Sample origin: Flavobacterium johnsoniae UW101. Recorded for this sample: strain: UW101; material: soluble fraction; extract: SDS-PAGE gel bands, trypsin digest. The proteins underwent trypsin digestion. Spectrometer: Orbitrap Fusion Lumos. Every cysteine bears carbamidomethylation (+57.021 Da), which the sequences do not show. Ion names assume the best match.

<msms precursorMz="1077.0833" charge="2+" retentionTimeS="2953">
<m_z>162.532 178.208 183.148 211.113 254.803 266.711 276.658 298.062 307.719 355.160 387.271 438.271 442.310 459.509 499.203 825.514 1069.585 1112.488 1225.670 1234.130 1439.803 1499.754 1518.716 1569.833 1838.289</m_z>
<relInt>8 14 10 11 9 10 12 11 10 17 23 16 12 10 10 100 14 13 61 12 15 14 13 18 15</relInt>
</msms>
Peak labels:
387.271	y3 +IAR(+28.03)
825.514	y7
1069.585	y9 +ED
1225.670	y11 +GV
1439.803	y13 +TL
355.160	b4-18
Likeliest peptide: AATEVLETLGVEDPILDIAR(+28.03) (0.40); alternatively none of these (0.60)